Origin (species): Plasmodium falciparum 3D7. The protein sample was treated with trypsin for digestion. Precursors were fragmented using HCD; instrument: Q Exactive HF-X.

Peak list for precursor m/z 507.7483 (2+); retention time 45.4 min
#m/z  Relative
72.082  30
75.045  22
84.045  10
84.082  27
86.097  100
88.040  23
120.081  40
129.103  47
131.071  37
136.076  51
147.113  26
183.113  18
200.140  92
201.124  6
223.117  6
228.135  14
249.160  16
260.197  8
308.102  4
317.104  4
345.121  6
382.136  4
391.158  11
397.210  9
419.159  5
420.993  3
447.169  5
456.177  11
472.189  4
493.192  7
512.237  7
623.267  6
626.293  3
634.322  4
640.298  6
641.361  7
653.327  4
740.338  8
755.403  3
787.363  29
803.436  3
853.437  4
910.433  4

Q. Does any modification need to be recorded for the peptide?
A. Modifications to report: none.

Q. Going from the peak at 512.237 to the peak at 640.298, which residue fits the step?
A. Here the gap is 128.061, a match for glutamine (Q) with its residue mass of 128.059.

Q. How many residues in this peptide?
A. The peptide is 8 residues long.

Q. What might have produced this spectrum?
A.
- NIFQDYSK - near certain, 98%

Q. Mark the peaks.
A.
84.045	Imm-Q-NH3
84.082	Imm-K-NH3
86.097	Imm-L/I
88.040	Imm-D
120.081	Imm-F
129.103	y1-H2O
136.076	Imm-Y
147.113	y1
200.140	a2
228.135	b2
397.210	y3
512.237	y4
623.267	y5-NH3
640.298	y5
787.363	y6